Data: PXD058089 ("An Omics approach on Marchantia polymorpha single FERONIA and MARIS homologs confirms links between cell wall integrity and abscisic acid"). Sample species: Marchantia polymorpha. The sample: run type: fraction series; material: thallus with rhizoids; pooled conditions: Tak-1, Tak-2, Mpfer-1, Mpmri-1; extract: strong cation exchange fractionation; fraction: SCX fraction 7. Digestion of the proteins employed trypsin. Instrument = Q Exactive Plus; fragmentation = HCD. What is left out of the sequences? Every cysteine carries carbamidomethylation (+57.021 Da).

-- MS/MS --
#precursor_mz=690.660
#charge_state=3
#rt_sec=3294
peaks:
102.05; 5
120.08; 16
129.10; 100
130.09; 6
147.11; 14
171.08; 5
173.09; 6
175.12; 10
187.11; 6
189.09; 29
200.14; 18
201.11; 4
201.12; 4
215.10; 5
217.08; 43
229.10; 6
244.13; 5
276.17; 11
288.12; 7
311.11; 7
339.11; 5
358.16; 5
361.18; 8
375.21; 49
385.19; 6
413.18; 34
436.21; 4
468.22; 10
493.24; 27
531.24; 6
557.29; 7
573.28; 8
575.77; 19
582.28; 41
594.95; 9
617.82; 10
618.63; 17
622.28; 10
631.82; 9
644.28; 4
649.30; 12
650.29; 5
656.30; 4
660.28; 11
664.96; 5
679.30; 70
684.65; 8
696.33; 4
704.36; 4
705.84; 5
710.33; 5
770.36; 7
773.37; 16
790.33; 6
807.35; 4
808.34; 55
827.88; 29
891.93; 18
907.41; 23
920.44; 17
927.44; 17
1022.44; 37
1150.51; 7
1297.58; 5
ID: SEAKDEIFKDVEGEGSSSR
Certainty: 99%
Other contenders: n/a
Mods: none
Formula: C85H136N24O36
Explained intensity: 66%
Cleavages seen: 15 of 18
Labelled peaks: imm(E) = 102.05, imm(F) = 120.08, y1+ = 175.12, int. DV-CO = 187.11, a2+ = 189.09, int. AK = 200.14, int. DV = 215.10, b2+ = 217.08, int. KD = 244.13, int. FK = 276.17, b3+ = 288.12, int. DEI = 358.16, y4+ = 436.21, y5+ = 493.24, b5+ = 531.24, b10-H2O++ = 573.28, y11++ = 575.77, b10++ = 582.28, y16+++ = 594.95, y17+++ = 618.63, y6+ = 622.28, b11++ = 631.82, y12++ = 649.30, b6+ = 660.28, y7+ = 679.30, parent-H2O+++ = 684.65, b12++ = 696.33, y13++ = 705.84, b7+ = 773.37, y8-H2O+ = 790.33, y8+ = 808.34, y15++ = 827.88, y16++ = 891.93, y9+ = 907.41, b8+ = 920.44, y17++ = 927.44, y10+ = 1022.44